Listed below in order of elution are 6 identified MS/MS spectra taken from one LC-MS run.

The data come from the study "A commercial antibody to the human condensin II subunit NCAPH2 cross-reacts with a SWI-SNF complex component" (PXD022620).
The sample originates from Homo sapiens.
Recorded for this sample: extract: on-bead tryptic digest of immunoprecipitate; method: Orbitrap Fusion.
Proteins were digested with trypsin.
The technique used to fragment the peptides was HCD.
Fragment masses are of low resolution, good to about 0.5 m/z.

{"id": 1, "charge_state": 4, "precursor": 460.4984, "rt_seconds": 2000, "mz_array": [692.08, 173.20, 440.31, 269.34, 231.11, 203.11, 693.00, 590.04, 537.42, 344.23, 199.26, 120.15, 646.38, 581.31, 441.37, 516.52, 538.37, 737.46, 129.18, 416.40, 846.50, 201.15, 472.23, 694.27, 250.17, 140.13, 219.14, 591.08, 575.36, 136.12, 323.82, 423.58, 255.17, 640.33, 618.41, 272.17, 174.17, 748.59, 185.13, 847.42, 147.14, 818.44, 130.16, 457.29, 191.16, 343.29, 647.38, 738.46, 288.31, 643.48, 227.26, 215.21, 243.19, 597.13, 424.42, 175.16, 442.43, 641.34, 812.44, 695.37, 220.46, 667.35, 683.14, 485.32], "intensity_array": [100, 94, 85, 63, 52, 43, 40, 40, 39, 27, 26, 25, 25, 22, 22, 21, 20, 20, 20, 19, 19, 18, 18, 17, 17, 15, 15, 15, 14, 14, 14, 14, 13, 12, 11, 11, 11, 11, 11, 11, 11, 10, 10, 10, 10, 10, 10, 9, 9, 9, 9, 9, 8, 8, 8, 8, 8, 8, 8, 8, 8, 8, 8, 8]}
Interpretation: TELLPSRPHAPCPPAPR
Confidence: 0.90
Source protein: AT-rich interactive domain-containing protein 1A (ARID1A, O14497)
Assigned peaks: 175.16: y1; 203.11: a2; 231.11: b2; 255.17: y2-NH3; 269.34: y5²⁺; 272.17: y2; 343.29: y3; 344.23: b3; 440.31: y4; 441.37: y4 M+1; 457.29: b4; 516.52: b9²⁺; 537.42: y5; 640.33: y6; 683.14: y13-H2O²⁺; 692.08: y13²⁺; 737.46: y7; 738.46: y7 M+1; 748.59: y14²⁺

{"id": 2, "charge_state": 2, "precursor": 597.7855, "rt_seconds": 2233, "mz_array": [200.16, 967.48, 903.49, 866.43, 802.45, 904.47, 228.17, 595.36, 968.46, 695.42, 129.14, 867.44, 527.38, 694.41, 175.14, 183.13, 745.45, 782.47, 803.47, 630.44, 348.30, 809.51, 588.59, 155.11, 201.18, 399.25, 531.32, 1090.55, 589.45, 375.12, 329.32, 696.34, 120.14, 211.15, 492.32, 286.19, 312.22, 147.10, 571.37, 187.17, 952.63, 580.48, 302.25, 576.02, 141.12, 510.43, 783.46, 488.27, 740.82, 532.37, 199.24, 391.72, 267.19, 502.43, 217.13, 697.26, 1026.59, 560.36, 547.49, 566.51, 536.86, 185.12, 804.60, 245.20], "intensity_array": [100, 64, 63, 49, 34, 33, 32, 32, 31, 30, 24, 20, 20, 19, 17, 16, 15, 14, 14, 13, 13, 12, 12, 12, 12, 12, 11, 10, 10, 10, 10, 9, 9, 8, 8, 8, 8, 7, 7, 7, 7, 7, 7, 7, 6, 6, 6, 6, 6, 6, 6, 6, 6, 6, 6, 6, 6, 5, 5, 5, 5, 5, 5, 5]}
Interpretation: NLTGDVCAVM[+15.9949]R
Confidence: 0.90
Source protein: SWI/SNF complex subunit SMARCC1 (SMARCC1, Q92922)
Assigned peaks: 175.14: y1; 200.16: a2; 211.15: b2-NH3; 228.17: b2; 312.22: b3-NH3; 329.32: b3; 492.32: y4; 595.36: y5; 694.41: y6; 809.51: y7; 866.43: y8; 867.44: y8 M+1; 967.48: y9; 968.46: y9 M+1

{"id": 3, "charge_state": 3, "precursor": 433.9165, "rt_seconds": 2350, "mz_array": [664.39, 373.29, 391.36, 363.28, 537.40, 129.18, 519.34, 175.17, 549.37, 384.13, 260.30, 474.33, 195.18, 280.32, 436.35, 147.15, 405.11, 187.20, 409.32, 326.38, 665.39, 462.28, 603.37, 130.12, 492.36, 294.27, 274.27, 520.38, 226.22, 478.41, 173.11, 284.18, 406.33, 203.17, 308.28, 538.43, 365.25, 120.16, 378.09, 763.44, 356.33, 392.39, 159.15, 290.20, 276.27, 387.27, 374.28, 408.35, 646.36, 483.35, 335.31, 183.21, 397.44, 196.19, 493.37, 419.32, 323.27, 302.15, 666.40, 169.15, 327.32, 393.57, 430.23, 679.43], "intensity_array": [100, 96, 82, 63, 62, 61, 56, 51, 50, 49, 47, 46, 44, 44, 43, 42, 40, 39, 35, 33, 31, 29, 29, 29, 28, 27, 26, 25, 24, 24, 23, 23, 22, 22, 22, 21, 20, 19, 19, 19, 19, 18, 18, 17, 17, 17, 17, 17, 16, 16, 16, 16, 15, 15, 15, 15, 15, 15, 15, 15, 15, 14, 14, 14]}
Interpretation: KPPITVDSVCLK
Confidence: 0.90
Source protein: Histone acetyltransferase KAT8 (KAT8, Q9H7Z6)
Assigned peaks: 129.18: y1-H2O; 147.15: y1; 226.22: b2; 260.30: y2; 323.27: b3; 363.28: y3; 408.35: a4; 419.32: b4-NH3; 436.35: b4; 462.28: y4; 519.34: b5-H2O; 537.40: b5; 538.43: b5 M+1; 549.37: y5; 664.39: y6; 665.39: y6 M+1; 763.44: y7

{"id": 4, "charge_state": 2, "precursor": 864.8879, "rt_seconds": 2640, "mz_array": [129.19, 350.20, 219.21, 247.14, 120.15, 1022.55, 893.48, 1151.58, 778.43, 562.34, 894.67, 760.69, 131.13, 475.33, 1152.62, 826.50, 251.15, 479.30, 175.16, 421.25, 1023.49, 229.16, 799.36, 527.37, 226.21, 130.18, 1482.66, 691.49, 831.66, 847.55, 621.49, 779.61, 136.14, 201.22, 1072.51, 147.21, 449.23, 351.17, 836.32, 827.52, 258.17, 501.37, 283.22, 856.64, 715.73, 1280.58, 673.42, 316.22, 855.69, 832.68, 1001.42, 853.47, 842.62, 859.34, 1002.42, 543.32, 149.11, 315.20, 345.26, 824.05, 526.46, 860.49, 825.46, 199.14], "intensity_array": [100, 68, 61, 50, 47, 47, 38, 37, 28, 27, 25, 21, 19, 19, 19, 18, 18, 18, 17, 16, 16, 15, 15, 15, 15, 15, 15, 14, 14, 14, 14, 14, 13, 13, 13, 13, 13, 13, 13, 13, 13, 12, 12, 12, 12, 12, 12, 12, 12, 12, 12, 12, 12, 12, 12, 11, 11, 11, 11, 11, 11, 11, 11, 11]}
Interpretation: VFCVEEEDSESSLQK
Confidence: 0.90
Source protein: Ribosomal RNA processing protein 1 homolog B (RRP1B, Q14684)
Assigned peaks: 120.15: immonium F; 129.19: y1-H2O; 147.21: y1; 219.21: a2; 229.16: b2-H2O; 247.14: b2; 258.17: y2-NH3; 350.20: b3; 351.17: b3 M+1; 421.25: a4; 449.23: b4; 475.33: y4; 562.34: y5; 673.42: y6-H2O; 691.49: y6; 778.43: y7; 779.61: y7 M+1; 836.32: b7; 893.48: y8; 894.67: y8 M+1; 1022.55: y9; 1023.49: y9 M+1; 1151.58: y10; 1152.62: y10 M+1; 1280.58: y11; 1482.66: y13

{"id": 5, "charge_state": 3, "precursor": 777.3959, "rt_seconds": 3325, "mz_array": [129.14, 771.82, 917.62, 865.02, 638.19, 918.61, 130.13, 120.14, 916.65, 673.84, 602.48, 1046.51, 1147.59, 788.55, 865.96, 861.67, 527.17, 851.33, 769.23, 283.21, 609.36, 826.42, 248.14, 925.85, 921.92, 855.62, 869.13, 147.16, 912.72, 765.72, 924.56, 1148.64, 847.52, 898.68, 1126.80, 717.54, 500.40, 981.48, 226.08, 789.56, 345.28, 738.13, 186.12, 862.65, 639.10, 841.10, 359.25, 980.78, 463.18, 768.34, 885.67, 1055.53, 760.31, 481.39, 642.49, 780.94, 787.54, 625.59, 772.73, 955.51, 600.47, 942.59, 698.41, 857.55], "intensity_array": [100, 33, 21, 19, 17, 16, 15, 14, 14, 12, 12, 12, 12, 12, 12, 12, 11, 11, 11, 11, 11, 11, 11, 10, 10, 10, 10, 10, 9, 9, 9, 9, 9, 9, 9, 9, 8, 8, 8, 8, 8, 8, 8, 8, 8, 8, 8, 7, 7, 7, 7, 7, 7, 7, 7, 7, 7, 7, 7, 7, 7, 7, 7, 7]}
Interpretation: (-17.03)-QLKQQWEMKTEEADLLQTK
Confidence: 0.99
Chemical formula: C102H164N26O34S
Calculated monoisotopic mass: 2329.1624 Da
Mass error: +1.5 ppm
Share of listed intensity explained: 43%
Source protein: Structural maintenance of chromosomes protein 2 (SMC2, O95347)
Assigned peaks: 129.14: y1-H2O; 147.16: y1; 248.14: y2; 481.39: b4; 602.48: y5; 609.36: b5; 698.41: b11-H2O²⁺; 717.54: y6; 768.34: y13²⁺; 788.55: y7; 861.67: y14²⁺; 865.02: b14²⁺; 916.65: y15-H2O²⁺; 917.62: y8; 921.92: b15²⁺; 924.56: b7; 925.85: y15²⁺; 1046.51: y9; 1055.53: b8; 1147.59: y10; 1148.64: y10 M+1

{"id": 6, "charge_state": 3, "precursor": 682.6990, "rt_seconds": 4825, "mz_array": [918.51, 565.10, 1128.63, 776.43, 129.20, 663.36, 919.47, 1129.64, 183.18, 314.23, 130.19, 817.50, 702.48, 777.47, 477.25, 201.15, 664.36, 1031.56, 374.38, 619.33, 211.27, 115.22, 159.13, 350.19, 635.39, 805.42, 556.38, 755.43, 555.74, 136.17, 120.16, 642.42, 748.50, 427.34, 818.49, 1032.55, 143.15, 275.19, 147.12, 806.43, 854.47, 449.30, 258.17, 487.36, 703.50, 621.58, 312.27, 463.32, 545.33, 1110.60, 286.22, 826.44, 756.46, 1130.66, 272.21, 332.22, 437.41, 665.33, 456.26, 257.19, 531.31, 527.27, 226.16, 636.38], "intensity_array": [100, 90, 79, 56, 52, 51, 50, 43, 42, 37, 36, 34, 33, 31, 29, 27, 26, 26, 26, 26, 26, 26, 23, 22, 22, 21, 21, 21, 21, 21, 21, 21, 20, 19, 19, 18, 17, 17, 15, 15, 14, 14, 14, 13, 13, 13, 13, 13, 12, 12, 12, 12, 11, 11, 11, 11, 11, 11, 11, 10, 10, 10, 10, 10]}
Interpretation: AAPCIYWLPLTDSQIVQK
Confidence: 0.90
Source protein: Apoptotic chromatin condensation inducer in the nucleus (ACIN1, Q9UKV3)
Assigned peaks: 115.22: a2; 129.20: y1-H2O; 136.17: immonium Y; 143.15: b2; 147.12: y1; 159.13: immonium W; 257.19: y2-H2O; 258.17: y2-NH3; 275.19: y2; 374.38: y3; 456.26: b5; 487.36: y4; 565.10: y10²⁺ or b10²⁺; 619.33: b6; 621.58: y11²⁺; 702.48: y6; 703.50: y6 M+1; 805.42: b7; 817.50: y7; 818.49: y7 M+1; 918.51: y8 or b8; 1031.56: y9; 1032.55: y9 M+1; 1128.63: y10 or b10